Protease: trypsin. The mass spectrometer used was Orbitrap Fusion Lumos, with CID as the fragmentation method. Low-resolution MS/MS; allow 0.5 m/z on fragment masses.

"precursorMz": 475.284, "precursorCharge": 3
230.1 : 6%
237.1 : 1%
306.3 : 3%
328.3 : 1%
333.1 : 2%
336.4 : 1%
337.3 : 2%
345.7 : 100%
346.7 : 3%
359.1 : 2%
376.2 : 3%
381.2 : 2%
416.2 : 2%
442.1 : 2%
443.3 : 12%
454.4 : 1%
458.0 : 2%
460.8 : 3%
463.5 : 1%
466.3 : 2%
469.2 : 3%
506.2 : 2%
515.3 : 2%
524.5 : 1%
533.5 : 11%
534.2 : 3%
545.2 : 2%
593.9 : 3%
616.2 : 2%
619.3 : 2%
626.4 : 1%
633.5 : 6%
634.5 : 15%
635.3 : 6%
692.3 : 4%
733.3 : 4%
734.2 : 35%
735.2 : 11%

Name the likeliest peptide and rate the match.
1. (+229.16)-EFLDGTRK(+229.16), near certain

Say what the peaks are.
{"345.7": "y4++", "376.2": "y1", "515.3": "y2-NH3", "533.5": "y7++", "633.5": "y3", "734.2": "b4", "735.2": "b4 iso1"}